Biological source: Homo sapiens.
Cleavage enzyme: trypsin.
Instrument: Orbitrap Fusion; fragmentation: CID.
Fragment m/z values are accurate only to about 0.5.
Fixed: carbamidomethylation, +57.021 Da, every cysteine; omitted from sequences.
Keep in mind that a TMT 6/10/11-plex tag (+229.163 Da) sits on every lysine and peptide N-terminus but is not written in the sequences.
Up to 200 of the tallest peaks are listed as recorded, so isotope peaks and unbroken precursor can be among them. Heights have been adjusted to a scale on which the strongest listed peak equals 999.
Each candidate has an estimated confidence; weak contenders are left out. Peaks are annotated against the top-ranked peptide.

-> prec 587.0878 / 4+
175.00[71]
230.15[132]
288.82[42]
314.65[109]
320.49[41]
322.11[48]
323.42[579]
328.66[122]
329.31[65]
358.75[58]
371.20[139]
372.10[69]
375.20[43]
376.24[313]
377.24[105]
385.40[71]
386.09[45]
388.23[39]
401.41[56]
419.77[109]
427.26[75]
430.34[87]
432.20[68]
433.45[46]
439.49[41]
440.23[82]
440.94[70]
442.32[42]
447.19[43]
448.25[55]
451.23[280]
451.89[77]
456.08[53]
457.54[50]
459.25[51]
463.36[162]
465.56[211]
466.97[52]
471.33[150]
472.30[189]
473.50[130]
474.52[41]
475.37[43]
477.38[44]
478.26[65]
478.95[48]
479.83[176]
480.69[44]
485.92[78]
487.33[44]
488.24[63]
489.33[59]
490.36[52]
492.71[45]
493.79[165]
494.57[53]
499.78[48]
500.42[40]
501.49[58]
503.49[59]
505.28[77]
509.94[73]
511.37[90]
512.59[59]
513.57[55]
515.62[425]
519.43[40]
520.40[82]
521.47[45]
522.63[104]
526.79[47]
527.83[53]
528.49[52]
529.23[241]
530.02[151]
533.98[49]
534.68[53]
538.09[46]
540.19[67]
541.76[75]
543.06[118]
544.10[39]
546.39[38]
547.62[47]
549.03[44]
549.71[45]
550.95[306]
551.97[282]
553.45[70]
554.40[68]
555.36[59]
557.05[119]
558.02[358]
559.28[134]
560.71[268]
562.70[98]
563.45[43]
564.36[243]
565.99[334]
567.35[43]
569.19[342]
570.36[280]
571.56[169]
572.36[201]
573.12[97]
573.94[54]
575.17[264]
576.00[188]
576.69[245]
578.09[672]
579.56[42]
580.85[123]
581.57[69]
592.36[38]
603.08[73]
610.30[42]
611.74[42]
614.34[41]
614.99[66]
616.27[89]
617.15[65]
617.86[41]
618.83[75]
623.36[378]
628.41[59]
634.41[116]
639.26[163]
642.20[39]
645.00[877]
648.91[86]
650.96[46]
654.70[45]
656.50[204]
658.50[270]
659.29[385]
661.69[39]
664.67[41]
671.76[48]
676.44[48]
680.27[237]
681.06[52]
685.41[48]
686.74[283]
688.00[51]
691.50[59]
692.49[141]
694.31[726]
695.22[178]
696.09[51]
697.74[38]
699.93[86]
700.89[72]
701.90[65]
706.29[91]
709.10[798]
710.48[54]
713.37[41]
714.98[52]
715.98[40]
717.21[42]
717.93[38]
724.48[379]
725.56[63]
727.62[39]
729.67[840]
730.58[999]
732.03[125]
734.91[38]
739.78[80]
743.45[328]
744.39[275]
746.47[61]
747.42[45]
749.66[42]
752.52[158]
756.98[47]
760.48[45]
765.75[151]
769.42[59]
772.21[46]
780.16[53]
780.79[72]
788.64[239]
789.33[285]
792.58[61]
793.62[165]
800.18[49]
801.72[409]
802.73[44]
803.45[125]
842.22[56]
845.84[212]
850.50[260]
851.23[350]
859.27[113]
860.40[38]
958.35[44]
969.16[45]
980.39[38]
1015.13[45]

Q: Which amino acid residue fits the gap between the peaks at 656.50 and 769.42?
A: That is a gap of 112.92, so it matches leucine or isoleucine (L/I) (residue mass 113.08).

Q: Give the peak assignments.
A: y_3++ = 323.42 | b_4++ = 328.66 | y_5++ or y_10+++ = 430.34 | b_6++ = 465.56 | b_7++ = 493.79 | y_7++ = 515.62 | y_8++ = 550.95 | b_9++ = 558.02 | b_10++ = 623.36 | y_10++ = 645.00 | b_4 = 656.50 | b_11++ = 659.29 | b_12++ = 694.31 | y_12++ = 709.10 | b_17+++ = 724.48 | y_4 = 760.48 | b_5 = 769.42 | b_14++ = 793.62 | b_15++ = 851.23

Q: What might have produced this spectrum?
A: RAAQLCGAGMAAVVDKIR (prob. 0.99)

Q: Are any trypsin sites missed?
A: 2, namely after R1 and K16.